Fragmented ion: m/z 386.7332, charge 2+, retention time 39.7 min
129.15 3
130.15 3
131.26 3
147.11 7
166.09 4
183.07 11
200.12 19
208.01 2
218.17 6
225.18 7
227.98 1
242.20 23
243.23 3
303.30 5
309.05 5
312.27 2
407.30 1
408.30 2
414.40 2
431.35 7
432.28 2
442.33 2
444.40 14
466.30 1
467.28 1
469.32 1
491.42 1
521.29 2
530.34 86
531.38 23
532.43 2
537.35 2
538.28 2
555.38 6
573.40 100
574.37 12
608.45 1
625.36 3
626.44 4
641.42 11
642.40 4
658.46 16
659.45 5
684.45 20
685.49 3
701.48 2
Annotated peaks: 129.15 y1-H2O, 147.11 y1, 183.07 b2-NH3, 200.12 b2, 218.17 y2, 312.27 b3-NH3, 442.33 b4, 444.40 y4, 573.40 y5, 574.37 y5 M+1, 626.44 b6, 684.45 y6-NH3, 685.49 y6-NH3 M+1, 701.48 y6
First choice: AQELLAK
Certainty: secure
Could also be: none
PTMs: none | Monoisotopic mass: 771.4491 Da | Precursor mass error: +3.6 ppm | Matched intensity: 46% | Cleavages seen: 6 of 6 | Observed mass: 771.452 Da

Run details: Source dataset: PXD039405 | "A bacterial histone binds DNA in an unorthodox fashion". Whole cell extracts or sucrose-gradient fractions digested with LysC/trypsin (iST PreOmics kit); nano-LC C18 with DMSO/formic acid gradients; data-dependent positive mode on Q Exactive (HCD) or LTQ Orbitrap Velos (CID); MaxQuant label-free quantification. Conditions of this sample: organism: Bdellovibrio bacteriovorus; material: cells; extract: sucrose gradient top fraction (soluble cytosolic proteins); method: LTQ Orbitrap Velos, CID, 120 min stepped gradient. Protease used: trypsin. MS/MS fragmentation: CID. MS2 resolution: low (0.5 m/z tolerance).